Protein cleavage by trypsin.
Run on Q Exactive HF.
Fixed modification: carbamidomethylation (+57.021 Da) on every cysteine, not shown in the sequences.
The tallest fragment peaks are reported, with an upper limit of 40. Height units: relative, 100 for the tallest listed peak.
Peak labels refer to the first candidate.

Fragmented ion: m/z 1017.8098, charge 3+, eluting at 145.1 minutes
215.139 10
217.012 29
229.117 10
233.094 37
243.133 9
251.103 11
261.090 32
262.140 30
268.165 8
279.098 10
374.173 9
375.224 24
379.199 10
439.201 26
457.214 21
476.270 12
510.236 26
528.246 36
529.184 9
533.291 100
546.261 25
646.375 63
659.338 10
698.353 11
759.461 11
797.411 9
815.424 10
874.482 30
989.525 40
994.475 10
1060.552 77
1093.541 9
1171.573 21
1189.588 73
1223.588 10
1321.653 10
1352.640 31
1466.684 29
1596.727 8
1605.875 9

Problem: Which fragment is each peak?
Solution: y2 +DK = 262.140 | y3 +L = 375.224 | y4 +T = 476.270 | y5 +G = 533.291 | y6 +I = 646.375 | y7 +I = 759.461 | y8 +D = 874.482 | y9 +D = 989.525 | y10 +A = 1060.552 | y11 +E = 1189.588 | y12 +Y = 1352.640 | y13 +N = 1466.684 | b2 +EM = 261.090 | b3 +L = 374.173 | b5 +TA = 546.261 | b6 +L = 659.338 | b8 +GV = 815.424 | y11-H2O = 1171.573 | b4-H2O = 457.214 | b5-H2O = 528.246 | b7-H2O = 698.353 | b8-H2O = 797.411 | a2 = 233.094 | int. LT = 215.139 | int. DL = 229.117 | int. LE = 243.133 | int. SY = 251.103 | int. YD = 279.098

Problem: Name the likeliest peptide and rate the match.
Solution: EMLTALGVSYYDLENYEADDIIGTLDK
Confidence in the match: highly likely, 90%